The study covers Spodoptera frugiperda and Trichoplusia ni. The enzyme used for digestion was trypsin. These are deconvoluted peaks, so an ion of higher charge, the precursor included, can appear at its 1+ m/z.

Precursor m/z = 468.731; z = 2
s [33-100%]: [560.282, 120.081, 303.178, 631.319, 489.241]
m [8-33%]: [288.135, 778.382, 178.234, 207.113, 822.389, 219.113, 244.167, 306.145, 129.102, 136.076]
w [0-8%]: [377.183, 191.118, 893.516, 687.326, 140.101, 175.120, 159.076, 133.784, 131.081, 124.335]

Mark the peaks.
175.120 y1, 303.178 y2, 489.241 y4, 560.282 y5, 631.319 y6, 778.382 y7, 159.076 b2, 306.145 b3, 377.183 b4, 288.135 b3-H2O, 131.081 a2, 191.118 int(FA-CO), 219.113 int(FA), 120.081 imm F

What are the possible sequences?
ASFAAADQR, firm, 99%

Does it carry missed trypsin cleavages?
No.

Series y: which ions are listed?
y1, y2, y4, y5, y6 and y7.

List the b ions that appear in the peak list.
b2, b3 and b4.